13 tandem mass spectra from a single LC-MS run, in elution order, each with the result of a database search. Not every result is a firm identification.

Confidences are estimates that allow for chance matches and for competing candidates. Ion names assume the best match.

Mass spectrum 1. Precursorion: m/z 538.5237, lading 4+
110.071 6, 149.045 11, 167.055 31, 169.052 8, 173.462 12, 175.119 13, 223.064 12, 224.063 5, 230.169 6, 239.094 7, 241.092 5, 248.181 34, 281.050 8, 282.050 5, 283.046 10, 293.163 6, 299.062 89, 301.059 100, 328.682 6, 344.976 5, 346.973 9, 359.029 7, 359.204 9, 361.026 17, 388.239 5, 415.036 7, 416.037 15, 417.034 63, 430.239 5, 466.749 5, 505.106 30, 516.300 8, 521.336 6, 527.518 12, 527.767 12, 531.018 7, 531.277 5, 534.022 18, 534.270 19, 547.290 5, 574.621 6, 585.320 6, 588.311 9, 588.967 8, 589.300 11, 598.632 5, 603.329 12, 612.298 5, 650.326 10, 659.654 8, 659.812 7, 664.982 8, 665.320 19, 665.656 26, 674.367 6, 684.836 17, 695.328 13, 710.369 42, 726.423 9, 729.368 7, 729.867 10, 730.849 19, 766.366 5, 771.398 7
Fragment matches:
175.119  y1 +R
359.204  y3 +PS
430.239  y4 +A
588.311  y6 +GT
612.298  y19(3+)
388.239  b2 +(tmt)-SA
516.300  b3 +Q
603.329  b4 +S
674.367  b5 +A
659.812  y13-17(2+)
695.328  y14-17(2+)
730.849  y15-17(2+)
766.366  y16-17(2+)
585.320  b4-18
534.022  p-18(4+)
534.270  p-17(4+)
230.169  whole tag
Candidate: (tmt)-SAQSAAAARPQGSEGTAPSR + a sodium ion in place of a proton (+21.982 Da) (site open)
Confidence: 0.40
Could also be: nothing close
Precursor neutral mass: 2150.066 Da

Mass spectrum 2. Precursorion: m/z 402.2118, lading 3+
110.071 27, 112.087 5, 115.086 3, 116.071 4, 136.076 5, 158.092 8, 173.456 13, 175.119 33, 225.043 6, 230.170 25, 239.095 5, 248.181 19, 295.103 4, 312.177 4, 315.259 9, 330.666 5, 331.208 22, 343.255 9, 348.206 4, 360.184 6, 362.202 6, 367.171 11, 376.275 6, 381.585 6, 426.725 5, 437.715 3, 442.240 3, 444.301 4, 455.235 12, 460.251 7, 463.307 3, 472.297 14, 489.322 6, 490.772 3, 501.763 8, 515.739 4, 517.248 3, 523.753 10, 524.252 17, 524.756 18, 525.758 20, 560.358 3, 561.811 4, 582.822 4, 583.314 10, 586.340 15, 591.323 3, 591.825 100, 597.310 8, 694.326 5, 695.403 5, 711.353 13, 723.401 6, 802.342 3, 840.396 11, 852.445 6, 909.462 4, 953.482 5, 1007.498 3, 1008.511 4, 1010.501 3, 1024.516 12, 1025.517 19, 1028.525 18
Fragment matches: none made
Candidate: unidentified
Precursor neutral mass: 1203.614 Da

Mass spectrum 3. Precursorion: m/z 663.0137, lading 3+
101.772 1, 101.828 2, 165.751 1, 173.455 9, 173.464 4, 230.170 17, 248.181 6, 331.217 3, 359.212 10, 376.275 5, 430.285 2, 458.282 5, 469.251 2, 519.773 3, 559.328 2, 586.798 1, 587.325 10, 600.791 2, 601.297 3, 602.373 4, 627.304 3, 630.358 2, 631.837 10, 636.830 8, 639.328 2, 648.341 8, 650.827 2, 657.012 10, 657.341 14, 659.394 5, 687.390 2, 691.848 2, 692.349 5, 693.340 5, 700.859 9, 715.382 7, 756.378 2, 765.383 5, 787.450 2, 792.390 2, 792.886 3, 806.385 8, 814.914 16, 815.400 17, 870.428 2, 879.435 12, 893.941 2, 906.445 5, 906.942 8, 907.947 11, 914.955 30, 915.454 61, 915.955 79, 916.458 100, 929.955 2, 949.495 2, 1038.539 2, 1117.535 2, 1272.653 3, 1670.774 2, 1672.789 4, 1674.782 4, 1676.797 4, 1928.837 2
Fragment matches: none made
Candidate: unidentified
Precursor neutral mass: 1986.019 Da

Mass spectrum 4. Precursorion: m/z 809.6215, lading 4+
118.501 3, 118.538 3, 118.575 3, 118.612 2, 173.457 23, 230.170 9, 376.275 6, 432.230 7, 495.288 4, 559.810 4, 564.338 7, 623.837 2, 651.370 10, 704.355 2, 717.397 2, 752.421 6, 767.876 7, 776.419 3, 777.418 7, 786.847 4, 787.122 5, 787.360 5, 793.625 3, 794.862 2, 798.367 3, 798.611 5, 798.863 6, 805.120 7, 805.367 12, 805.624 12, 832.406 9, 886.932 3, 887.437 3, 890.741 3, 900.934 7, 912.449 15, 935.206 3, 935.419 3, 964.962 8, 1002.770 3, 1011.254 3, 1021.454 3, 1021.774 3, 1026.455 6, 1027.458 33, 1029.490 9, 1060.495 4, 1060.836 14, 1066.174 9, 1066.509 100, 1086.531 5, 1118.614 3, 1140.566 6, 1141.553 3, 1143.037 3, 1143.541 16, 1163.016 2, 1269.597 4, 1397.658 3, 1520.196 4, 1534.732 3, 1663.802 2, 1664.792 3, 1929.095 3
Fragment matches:
376.275  y1 +K(tmt)
564.338  y3 +GM
651.370  y4 +S
752.421  y5 +T
912.449  y6 +C(cam)
786.847  y11(2+)
935.419  y19(3+)
432.230  b2 +(tmt)-SD
495.288  b5(2+) +K(tmt)AE
1118.614  b6 +E
559.810  b6(2+)
623.837  b7(2+) +Q
767.876  b9(2+) +C(cam)Q
1663.802  b10 +E
832.406  b10(2+)
900.934  b11(2+) +H
964.962  b12(2+) +Q
1029.490  b13(2+) +E
805.120  p-18(4+)
805.367  p-17(4+)
230.170  whole tag
805.624  p-17(4+)+i
1664.792  b10+i
Candidate: (tmt)-SDK(tmt)AEEQC(cam)QEHQELDC(cam)TSGMK(tmt) with a calcium ion in place of two protons (+37.947 Da); the site is not settled
Confidence: 0.90
Could also be: nothing close
Source protein: A-kinase anchor protein 4 (AKAP4, Q5JQC9)
Residues: 670-690
Precursor neutral mass: 3234.457 Da

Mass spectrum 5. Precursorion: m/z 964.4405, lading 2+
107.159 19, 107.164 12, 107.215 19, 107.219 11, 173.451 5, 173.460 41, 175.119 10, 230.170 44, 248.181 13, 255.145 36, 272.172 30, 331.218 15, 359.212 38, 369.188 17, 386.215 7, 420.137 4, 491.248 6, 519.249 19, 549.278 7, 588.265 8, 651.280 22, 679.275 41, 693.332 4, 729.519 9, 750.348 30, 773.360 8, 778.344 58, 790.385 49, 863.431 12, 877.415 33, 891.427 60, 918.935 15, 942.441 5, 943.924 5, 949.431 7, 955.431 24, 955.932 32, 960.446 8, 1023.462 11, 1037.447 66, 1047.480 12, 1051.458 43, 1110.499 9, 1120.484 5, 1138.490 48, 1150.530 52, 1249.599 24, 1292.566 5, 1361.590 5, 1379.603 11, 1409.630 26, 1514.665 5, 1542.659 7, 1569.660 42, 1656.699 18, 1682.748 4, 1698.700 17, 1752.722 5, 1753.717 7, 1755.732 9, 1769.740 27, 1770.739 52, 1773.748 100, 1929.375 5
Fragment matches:
175.119  y1 +R
272.172  y2 +P
386.215  y3 +N
549.278  y4 +Y
693.332  y6 +GS
790.385  y7 +P
877.415  y8 +S
1037.447  y9 +C(cam)
1150.530  y10 +I
1249.599  y11 +V
1409.630  y12 +C(cam)
1569.660  y13 +C(cam)
359.212  b1 +(tmt)-E
519.249  b2 +C(cam)
679.275  b3 +C(cam)
778.344  b4 +V
891.427  b5 +I
1051.458  b6 +C(cam)
1138.490  b7 +S
1292.566  b9 +PG
1379.603  b10 +S
1542.659  b11 +Y
1656.699  b12 +N
255.145  y2-17
369.188  y3-17
773.360  y7-17
1120.484  b7-18
1361.590  b10-18
331.218  a1
491.248  a2
651.280  a3
750.348  a4
863.431  a5
1023.462  a6
1110.499  a7
1514.665  a11
955.431  p-18(2+)
955.932  p-17(2+)
420.137  int C(cam)C(cam)V
230.170  whole tag
Candidate: (tmt)-EC(cam)C(cam)VIC(cam)SPGSYNPR
Confidence: 0.99
Could also be: nothing close
Source protein: Zona pellucida-binding protein 1 (ZPBP, Q9BS86)
Residues: 318-331
Precursor neutral mass: 1926.866 Da
Cleavage: one end was not made by the enzyme
Residues the ladder does not order: none

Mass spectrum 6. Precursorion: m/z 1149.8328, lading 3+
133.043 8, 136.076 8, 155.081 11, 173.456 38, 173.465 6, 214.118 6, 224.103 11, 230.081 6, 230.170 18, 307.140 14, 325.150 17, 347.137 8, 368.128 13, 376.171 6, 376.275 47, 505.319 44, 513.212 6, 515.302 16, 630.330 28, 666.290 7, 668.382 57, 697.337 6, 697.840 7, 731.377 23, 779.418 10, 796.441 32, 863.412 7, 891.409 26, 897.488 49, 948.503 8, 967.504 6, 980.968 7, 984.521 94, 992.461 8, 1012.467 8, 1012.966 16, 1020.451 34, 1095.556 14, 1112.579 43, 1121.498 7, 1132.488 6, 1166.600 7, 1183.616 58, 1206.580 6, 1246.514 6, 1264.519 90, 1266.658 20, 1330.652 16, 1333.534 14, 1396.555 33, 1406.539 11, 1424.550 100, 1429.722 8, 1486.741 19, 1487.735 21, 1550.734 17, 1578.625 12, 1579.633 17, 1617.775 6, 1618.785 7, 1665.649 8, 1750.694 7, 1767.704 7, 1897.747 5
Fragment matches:
376.275  y1 +K(tmt)
505.319  y2 +E
668.382  y3 +Y
796.441  y4 +Q
897.488  y5 +T
984.521  y6 +S
1112.579  y7 +Q
1183.616  y8 +A
1330.652  y9 +M(ox)
1550.734  y11 +GY
1012.467  y16(2+)
515.302  b2 +(tmt)-GK(succ)
630.330  b3 +D
731.377  b4 +T
891.409  b5 +C(cam)
1020.451  b6 +E
1264.519  b8 +ED
1424.550  b9 +C(cam)
1578.625  b11 +PG
1665.649  b12 +S
1897.747  b14 +TM
779.418  y4-17
1095.556  y7-17
1266.658  y9-64
1429.722  y10-64
1486.741  y11-64
1617.775  y12-64
1246.514  b8-18
1406.539  b9-18
863.412  a5
992.461  a6
1396.555  a9
155.081  int PG
347.137  int M(ox)AQ
368.128  int GYM(ox)
133.043  Imm-C(cam)
136.076  Imm-Y
230.170  whole tag
1012.966  y16(2+)+i
1487.735  y11-64+i
1579.633  b11+i
1618.785  y12-64+i
Candidate: (tmt)-GK(succ)DTC(cam)EEDC(cam)PGSTMGYM(ox)AQSTQYEK(tmt)
Confidence: 0.90
Could also be: nothing close
Source protein: A-kinase anchor protein 4 (AKAP4, Q5JQC9)
Residues: 562-586
Precursor neutral mass: 3446.477 Da
Residues the ladder does not order: G1-K2, E7-D8, P10-G11, T13-M14, G15-Y16

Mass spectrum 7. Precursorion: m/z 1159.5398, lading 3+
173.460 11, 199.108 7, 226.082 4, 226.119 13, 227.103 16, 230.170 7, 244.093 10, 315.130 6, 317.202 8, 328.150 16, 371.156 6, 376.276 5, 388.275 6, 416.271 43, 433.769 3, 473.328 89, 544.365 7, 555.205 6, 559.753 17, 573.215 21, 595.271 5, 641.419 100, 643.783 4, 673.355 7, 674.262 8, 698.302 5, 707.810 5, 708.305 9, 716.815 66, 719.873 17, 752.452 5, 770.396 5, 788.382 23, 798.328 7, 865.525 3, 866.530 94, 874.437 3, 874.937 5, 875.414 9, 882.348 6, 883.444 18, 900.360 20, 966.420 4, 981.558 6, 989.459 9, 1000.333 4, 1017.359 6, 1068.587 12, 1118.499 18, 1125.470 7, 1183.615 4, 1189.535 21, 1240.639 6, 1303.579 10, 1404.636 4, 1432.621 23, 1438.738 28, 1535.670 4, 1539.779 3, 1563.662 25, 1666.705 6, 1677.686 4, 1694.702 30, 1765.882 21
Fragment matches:
376.276  y1 +K(tmt)
473.328  y2 +P
544.365  y3 +A
641.419  y4 +P
866.530  y6 +PQ
433.769  y6(2+)
981.558  y7 +D
1068.587  y8 +S
1183.615  y9 +D
1240.639  y10 +G
1438.738  y12 +PT
719.873  y12(2+)
1539.779  y13 +T
770.396  y13(2+)
1765.882  y15 +PE
883.444  y15(2+)
317.202  b1 +(tmt)-S
416.271  b2 +V
673.355  b4 +PC(cam)
788.382  b5 +D
875.414  b6 +S
989.459  b7 +N
1118.499  b8 +E
1189.535  b9 +A
1303.579  b10 +N
1432.621  b11 +E
1563.662  b12 +M
752.452  y5-17
874.437  y15-18(2+)
874.937  y15-17(2+)
388.275  a2
1404.636  a11
1535.670  a12
199.108  int TP
226.082  int NE-18
226.119  int PQ
227.103  int PE
244.093  int NE
315.130  int NEA
328.150  int PET
371.156  int PTGD
573.215  int PTGDSD
230.170  whole tag
Candidate: (tmt)-SVPC(cam)DSNEANEMM(ox)PETPTGDSDPQPAPK(tmt) with an M+1 precursor
Confidence: 0.85
Could also be: nothing close
Source protein: Sperm protein associated with the nucleus on the X chromosome A (SPANXA1, Q9NS26)
Residues: 13-40
Precursor neutral mass: 3475.598 Da (M+1 peak)
Residues the ladder does not order: P3-C4, P14-E15, P17-T18, P23-Q24

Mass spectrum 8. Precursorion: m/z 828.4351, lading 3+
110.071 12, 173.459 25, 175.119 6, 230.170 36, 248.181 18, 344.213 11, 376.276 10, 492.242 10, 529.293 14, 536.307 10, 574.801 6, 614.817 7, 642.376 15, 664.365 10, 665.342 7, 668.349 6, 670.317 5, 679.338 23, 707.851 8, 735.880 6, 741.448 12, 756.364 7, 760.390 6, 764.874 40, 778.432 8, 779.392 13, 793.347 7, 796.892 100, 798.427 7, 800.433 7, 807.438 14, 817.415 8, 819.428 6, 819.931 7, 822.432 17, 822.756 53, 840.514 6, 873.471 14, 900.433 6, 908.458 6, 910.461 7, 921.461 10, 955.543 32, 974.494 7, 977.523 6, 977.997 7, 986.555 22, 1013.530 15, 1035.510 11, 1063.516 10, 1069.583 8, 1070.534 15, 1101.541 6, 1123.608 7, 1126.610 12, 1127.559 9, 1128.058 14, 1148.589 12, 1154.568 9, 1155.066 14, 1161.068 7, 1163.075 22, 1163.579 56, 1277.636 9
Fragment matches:
376.276  y1 +K(tmt)
536.307  y2 +C(cam)
664.365  y3 +Q
1013.530  y6 +SVY
1126.610  y7 +I
1277.636  y8 +E(na)
707.851  y9(2+) +H
764.874  y10(2+) +N
921.461  y13(2+) +VVD
977.997  y14(2+) +L
1070.534  y16(2+) +GQ
344.213  b1 +(tmt)-N
529.293  b3 +GQ
642.376  b4 +L
741.448  b5 +V
840.514  b6 +V
955.543  b7 +D
1069.583  b8 +N
679.338  b10(2+) +HE(na)
735.880  b11(2+) +I
779.392  b12(2+) +S
910.461  b14(2+) +VY
974.494  b15(2+) +Q
756.364  y10-17(2+)
819.931  b13-18(2+)
822.432  p-18(3+)
822.756  p-17(3+)
110.071  Imm-H
230.170  whole tag
Candidate: (tmt)-NGQLVVDNHEISVYQC(cam)K(tmt) with a sodium ion in place of a proton (+21.982 Da); the site is not settled
Confidence: 0.90
Could also be: nothing close
Source protein: Glyceraldehyde-3-phosphate dehydrogenase, testis-specific (GAPDHS, O14556)
Residues: 135-151
Precursor neutral mass: 2482.283 Da

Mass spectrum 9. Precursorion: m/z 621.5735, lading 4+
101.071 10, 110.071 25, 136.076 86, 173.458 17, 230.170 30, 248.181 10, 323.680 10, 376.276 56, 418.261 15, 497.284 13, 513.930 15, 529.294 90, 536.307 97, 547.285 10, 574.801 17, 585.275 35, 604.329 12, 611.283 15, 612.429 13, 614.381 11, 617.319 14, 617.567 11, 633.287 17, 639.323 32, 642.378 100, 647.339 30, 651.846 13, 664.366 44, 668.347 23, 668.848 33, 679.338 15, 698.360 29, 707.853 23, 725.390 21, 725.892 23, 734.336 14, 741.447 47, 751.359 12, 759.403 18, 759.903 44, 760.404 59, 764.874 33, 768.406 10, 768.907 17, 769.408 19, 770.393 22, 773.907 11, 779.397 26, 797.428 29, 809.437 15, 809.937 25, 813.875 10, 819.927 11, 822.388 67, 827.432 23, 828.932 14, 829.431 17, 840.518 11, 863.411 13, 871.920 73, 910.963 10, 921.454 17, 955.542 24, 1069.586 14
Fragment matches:
376.276  y1 +K(tmt)
536.307  y2 +C(cam)
664.366  y3 +Q
827.432  y4 +Y
639.323  y8(2+)
707.853  y9(2+) +H
764.874  y10(2+) +N
822.388  y11(2+) +D
871.920  y12(2+) +V
921.454  y13(2+) +V
529.294  b3 +(tmt)-NGQ
642.378  b4 +L
741.447  b5 +V
840.518  b6 +V
955.542  b7 +D
1069.586  b8 +N
679.338  b10(2+) +HE(na)
779.397  b12(2+) +IS
828.932  b13(2+) +V
647.339  y3-17
813.875  y11-17(2+)
863.411  y12-17(2+)
770.393  b12-18(2+)
819.927  b13-18(2+)
614.381  a4
617.319  p-17(4+)
101.071  Imm-Q
110.071  Imm-H
136.076  Imm-Y
230.170  whole tag
617.567  p-17(4+)+i
829.431  b13(2+)+i
Candidate: (tmt)-NGQLVVDNHEISVYQC(cam)K(tmt) and a sodium ion in place of a proton (+21.982 Da), position not fixed by the fragments
Confidence: 0.90
Could also be: nothing close
Source protein: Glyceraldehyde-3-phosphate dehydrogenase, testis-specific (GAPDHS, O14556)
Residues: 135-151
Precursor neutral mass: 2482.265 Da

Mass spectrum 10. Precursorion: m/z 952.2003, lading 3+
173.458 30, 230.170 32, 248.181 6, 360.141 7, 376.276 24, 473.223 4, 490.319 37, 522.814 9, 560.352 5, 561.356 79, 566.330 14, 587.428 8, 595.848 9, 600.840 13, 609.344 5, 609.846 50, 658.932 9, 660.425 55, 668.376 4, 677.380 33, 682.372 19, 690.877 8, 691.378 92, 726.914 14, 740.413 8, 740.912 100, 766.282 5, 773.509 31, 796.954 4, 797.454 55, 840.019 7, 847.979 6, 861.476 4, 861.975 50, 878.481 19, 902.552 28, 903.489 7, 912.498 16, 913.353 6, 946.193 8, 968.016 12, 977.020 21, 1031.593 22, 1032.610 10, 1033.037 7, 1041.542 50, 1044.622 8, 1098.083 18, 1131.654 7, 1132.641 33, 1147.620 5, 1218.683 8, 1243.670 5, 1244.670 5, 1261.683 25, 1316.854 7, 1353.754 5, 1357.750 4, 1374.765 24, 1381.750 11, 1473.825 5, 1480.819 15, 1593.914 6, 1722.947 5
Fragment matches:
376.276  y1 +K(tmt)
490.319  y2 +N
561.356  y3 +A
660.425  y4 +V
773.509  y5 +L
902.552  y6 +E
1031.593  y7 +E
1132.641  y8 +T
1261.683  y9 +Q(deam)
1374.765  y10 +L
1473.825  y11 +V
587.428  b1 +(tmt)-K(tmt)
1044.622  b6
522.814  b6(2+)
1131.654  b7 +S
566.330  b7(2+)
1218.683  b8 +S
609.846  b8(2+)
1381.750  b9 +Y
691.378  b9(2+)
1480.819  b10 +V
740.912  b10(2+)
1593.914  b11 +L
797.454  b11(2+)
1722.947  b12 +Q(deam)
861.975  b12(2+)
912.498  b13(2+) +T
977.020  b14(2+) +E
1041.542  b15(2+) +E
1098.083  b16(2+) +L
1147.620  b17(2+) +V
1243.670  y9-18
1357.750  y10-17
600.840  b8-18(2+)
682.372  b9-18(2+)
903.489  b13-18(2+)
968.016  b14-18(2+)
1033.037  b15-17(2+)
1353.754  a9
946.193  p-18(3+)
360.141  int Q(deam)TE
473.223  int LQ(deam)TE
230.170  whole tag
1244.670  y9-18+i
Candidate: (tmt)-K(tmt)QGGSQSSYVLQ(deam)TEELVANK(tmt)
Confidence: 0.99
Could also be: nothing close
Source protein: Semenogelin-1 (SEMG1, P04279)
Residues: 186-205
Precursor neutral mass: 2853.579 Da
Residues the ladder does not order: Q2-Q6

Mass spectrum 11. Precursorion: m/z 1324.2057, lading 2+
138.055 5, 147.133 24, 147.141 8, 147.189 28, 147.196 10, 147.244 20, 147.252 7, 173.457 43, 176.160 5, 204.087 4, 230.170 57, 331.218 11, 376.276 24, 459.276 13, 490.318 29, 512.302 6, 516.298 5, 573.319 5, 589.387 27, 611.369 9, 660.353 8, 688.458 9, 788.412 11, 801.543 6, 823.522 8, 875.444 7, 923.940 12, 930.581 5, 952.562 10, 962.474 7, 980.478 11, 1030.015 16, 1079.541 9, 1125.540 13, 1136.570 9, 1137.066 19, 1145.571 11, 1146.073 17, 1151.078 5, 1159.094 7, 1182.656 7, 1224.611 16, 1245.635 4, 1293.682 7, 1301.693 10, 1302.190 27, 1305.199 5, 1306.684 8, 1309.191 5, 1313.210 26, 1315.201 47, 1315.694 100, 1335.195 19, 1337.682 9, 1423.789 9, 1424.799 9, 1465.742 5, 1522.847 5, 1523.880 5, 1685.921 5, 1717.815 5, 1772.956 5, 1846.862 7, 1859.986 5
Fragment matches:
376.276  y1 +K(tmt)
490.318  y2 +N
589.387  y3 +V
688.458  y4 +V
801.543  y5 +L
952.562  y6 +E(na)
1182.656  y8 +TE
1423.789  y10 +LQ
1522.847  y11 +V
1685.921  y12 +Y
1772.956  y13 +S
1859.986  y14 +S
1159.094  y19(2+)
331.218  b1 +(tmt)-T
459.276  b2 +Q
516.298  b3 +G
573.319  b4 +G
660.353  b5 +S
788.412  b6 +Q
875.444  b7 +S
962.474  b8 +S
1125.540  b9 +Y
1224.611  b10 +V
1337.682  b11 +L
1465.742  b12 +Q
1846.862  b15 +TEE(na)
1293.682  y9-17
1315.201  p-18(2+)
1315.694  p-17(2+)
230.170  whole tag
1424.799  y10+i
Candidate: (tmt)-TQGGSQSSYVLQTEELVVNK(tmt) plus a sodium ion in place of a proton (+21.982 Da), site not determined
Confidence: 0.90
Could also be: nothing close
Source protein: Semenogelin-2 (SEMG2, Q02383)
Residues: 186-205
Precursor neutral mass: 2646.397 Da

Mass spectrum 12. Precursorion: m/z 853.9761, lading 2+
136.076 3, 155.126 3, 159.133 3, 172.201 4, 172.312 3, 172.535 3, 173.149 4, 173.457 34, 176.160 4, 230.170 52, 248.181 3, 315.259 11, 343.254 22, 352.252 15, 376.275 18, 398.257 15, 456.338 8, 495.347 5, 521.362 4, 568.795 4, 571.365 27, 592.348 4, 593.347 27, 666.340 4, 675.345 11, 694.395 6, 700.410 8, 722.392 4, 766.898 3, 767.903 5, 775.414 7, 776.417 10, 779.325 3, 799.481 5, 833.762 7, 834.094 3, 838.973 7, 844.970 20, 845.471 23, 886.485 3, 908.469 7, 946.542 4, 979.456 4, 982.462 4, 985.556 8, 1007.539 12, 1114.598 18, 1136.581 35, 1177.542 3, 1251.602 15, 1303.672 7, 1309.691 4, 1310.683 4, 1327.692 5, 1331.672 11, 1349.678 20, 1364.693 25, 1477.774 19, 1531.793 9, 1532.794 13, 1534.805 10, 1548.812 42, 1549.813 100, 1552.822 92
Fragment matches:
376.275  y1 +K(tmt)
908.469  y5
1007.539  y6 +V
1136.581  y7 +E
568.795  y7(2+)
1251.602  y8 +D
1364.693  y9 +L
343.254  b1 +(tmt)-L
456.338  b2 +L
571.365  b3 +D
700.410  b4 +E
799.481  b5 +V
946.542  b6 +F
1331.672  b9 +FSE(na)
315.259  a1
1303.672  a9
844.970  p-18(2+)
230.170  whole tag
845.471  p-18(2+)+i
Candidate: (tmt)-LLDEVFFSEK(tmt) with a sodium ion in place of a proton (+21.982 Da) (unlocalised)
Confidence: 0.90
Could also be: nothing close
Source protein: Proteasome subunit alpha type-4 (PSMA4, P25789)
Residues: 55-64
Precursor neutral mass: 1705.938 Da

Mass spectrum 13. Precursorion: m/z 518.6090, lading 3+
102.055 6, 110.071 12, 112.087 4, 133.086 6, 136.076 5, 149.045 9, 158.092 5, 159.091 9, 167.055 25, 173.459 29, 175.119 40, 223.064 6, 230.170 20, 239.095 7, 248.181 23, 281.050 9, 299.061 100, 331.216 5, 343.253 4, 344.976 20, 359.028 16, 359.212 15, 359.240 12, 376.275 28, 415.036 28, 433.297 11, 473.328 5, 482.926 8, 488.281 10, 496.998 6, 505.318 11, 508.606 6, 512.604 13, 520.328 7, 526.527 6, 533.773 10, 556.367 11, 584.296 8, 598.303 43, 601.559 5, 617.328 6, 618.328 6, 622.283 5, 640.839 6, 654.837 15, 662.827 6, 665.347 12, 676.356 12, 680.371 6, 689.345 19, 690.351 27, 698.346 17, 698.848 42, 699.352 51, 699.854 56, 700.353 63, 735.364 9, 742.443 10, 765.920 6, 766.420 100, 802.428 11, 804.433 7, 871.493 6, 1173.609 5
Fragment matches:
175.119  y1 +R
359.240  y3 +LA
488.281  y4 +E
598.303  y10(2+)
359.212  b1 +(tmt)-E
689.345  b4 +WSG
802.428  b5 +L
158.092  y1-17
622.283  y5-17
735.364  y6-17
331.216  a1
512.604  p-18(3+)
102.055  Imm-E
112.087  Imm-R-17
159.091  Imm-W
230.170  whole tag
Candidate: (tmt)-EWSGLLEELAR plus a sodium ion in place of a proton (+21.982 Da), site not determined
Confidence: 0.90
Could also be: nothing close
Source protein: ATP-dependent 6-phosphofructokinase, platelet type (PFKP, Q01813)
Residues: 140-150
Precursor neutral mass: 1552.805 Da

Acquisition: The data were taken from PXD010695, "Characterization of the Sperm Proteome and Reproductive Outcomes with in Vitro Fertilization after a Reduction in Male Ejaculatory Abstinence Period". Taxon: Homo sapiens. Sample details: material: sperm from semen; clinical group: normal. Peptides were generated by digestion with trypsin. Instrument and fragmentation method: Orbitrap Fusion, HCD.